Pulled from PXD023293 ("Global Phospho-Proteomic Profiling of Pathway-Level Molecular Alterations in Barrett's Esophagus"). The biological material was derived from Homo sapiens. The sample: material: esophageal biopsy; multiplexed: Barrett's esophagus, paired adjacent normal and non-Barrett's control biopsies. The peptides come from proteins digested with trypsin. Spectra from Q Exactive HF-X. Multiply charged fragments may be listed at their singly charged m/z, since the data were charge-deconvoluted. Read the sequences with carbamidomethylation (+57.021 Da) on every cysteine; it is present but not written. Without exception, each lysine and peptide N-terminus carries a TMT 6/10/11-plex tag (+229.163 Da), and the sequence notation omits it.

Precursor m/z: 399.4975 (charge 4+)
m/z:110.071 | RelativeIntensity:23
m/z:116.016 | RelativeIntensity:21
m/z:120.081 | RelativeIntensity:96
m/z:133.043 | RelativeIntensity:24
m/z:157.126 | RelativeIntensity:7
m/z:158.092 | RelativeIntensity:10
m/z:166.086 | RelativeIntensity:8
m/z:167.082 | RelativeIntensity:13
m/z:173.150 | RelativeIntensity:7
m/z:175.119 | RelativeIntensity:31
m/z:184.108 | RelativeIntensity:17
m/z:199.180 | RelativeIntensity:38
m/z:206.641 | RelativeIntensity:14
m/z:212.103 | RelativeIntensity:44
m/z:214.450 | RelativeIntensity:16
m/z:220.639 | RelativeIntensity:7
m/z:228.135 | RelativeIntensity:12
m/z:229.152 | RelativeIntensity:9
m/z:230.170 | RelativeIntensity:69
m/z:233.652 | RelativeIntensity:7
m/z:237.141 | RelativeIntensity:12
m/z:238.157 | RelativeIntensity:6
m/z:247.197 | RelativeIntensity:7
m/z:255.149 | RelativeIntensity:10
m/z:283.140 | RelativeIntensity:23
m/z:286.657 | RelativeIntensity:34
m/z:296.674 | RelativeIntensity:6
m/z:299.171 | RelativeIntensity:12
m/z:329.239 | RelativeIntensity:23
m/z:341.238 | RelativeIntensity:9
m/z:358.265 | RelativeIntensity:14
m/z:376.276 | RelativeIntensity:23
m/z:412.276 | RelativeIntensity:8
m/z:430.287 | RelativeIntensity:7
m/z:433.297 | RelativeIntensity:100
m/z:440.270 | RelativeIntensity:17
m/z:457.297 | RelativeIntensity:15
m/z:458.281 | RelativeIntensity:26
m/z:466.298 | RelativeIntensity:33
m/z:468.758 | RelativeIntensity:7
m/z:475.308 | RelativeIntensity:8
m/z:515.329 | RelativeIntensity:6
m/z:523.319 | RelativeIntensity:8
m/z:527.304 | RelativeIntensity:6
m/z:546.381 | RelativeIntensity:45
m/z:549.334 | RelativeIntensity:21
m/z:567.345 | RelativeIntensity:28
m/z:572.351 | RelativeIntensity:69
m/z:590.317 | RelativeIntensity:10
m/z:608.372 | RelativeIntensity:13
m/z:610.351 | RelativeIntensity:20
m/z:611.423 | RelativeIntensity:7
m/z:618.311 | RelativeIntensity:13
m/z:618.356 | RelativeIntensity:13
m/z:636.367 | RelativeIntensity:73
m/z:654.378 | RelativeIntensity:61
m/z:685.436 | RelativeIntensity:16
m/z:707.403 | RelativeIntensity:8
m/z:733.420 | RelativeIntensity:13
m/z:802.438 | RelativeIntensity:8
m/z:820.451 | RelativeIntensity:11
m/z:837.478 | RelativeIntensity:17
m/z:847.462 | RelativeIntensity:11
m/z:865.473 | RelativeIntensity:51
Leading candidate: VHTSPNAIIGK
Confidence in the match: 99%
Intensity explained: 48%
Bonds covered: 9 of 10
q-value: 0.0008
Protein match: Protein-glutamine gamma-glutamyltransferase K (TGM1, P22735)
Residues: 209-219
Matched peaks: 376.276 = y1+, 433.297 = y2+, 546.381 = y3+, 329.239 = b1+, 466.298 = b2+, 233.652 = b2++, 567.345 = b3+, 654.378 = b4+, 865.473 = b6+, 468.758 = b7++, 610.351 = b10++, 358.265 = y1-H2O+, 549.334 = b3-H2O+, 636.367 = b4-H2O+, 733.420 = b5-H2O+, 847.462 = b6-H2O+, 837.478 = a6+, 283.140 = PNA internal, 299.171 = NAI internal, 110.071 = Imm-H, 230.170 = whole tag